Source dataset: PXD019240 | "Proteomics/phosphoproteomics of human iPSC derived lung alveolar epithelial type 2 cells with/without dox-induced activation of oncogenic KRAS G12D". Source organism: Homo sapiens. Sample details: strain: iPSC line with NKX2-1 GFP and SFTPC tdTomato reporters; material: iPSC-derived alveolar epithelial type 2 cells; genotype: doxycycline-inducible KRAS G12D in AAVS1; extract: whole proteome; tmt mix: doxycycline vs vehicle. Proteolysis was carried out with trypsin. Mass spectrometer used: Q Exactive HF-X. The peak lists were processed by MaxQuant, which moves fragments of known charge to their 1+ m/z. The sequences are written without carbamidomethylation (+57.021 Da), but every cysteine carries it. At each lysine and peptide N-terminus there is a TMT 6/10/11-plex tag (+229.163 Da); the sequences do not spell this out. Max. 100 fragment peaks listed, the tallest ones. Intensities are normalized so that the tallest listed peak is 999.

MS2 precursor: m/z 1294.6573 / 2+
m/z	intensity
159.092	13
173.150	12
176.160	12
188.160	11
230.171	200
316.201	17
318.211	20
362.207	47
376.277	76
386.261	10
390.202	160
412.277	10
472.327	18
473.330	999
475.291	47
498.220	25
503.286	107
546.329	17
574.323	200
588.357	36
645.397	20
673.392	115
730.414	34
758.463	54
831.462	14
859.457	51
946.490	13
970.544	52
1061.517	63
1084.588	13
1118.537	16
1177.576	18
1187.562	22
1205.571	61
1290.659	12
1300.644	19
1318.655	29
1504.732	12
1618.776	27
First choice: CIAVGESDGSIWNPDGIDPK
Chance of being right: 99%
Competing matches: none
Mods: only the fixed ones
Elemental formula: C107[13C]8H180N26[15N]2O37S
Calculated monoisotopic mass: 2587.2994 Da
Precursor mass error: +0.3 ppm
Share of listed intensity explained: 96%
Bond coverage: 17 of 19
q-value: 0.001
Measured neutral mass: 2587.300 Da
Order taken from the database: P14-D15, G16-I17
Matched peaks:
159.092	Imm-W
230.171	cleaved tag
362.207	a1
376.277	y1
390.202	b1
473.330	y2
475.291	a2
498.220	internal-PDGID
503.286	b2
546.329	a3
574.323	b3
588.357	y3
645.397	a4
673.392	b4
730.414	b5
758.463	y5
831.462	a6
859.457	b6
946.490	b7
970.544	y7
1061.517	b8
1084.588	y8
1118.537	b9
1177.576	a10
1187.562	b10-H2O
1205.571	b10
1290.659	a11
1300.644	b11-H2O
1318.655	b11
1504.732	b12
1618.776	b13